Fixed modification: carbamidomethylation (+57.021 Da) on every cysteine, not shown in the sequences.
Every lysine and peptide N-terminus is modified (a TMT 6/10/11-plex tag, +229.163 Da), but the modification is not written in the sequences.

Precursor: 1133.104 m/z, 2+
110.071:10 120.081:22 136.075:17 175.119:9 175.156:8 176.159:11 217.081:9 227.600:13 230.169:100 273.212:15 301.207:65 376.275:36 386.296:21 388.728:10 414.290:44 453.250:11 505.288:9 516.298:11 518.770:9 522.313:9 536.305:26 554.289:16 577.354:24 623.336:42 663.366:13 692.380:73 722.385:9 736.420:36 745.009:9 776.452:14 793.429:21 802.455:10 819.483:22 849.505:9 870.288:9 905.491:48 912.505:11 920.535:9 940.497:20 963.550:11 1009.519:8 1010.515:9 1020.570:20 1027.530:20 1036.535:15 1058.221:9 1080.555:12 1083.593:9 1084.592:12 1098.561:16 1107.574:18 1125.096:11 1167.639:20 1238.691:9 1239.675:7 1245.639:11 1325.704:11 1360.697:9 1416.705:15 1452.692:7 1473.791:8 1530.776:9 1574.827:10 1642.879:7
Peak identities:
m/z 120.081: imm F
m/z 136.075: imm Y
m/z 217.081: DT internal
m/z 230.169: intact tag
m/z 273.212: a1+
m/z 301.207: b1+
m/z 376.275: y1+
m/z 386.296: a2+
m/z 414.290: b2+
m/z 536.305: y2+
m/z 577.354: b3+
m/z 623.336: y3+
m/z 692.380: b4+
m/z 736.420: y4+
m/z 793.429: b5+
m/z 849.505: y5+
m/z 912.505: a6+
m/z 940.497: b6+
m/z 963.550: y6+
m/z 1009.519: b7-H2O+
m/z 1010.515: b7-H2O+ isotope
m/z 1020.570: y7+
m/z 1027.530: b7+
m/z 1080.555: b8-H2O+
m/z 1098.561: b8+
m/z 1167.639: y8+
m/z 1245.639: b9+
m/z 1325.704: y10+
m/z 1416.705: b11+
m/z 1642.879: b13+
Assignment: ALYDTFSAFGNILSCK
Confidence: high, 99%
Modifications: only the fixed ones; Formula: C98[13C]8H163N21[15N]2O29S; Calculated monoisotopic mass: 2264.1917 Da; Residues the ladder does not order: none

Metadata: Origin (species): Mus musculus. Recorded for this sample: strain: C57BL/6N; sex: male and female mixed in TMT set. Enzymatic digestion was performed using trypsin. Instrument and fragmentation method: Orbitrap Exploris 240, HCD.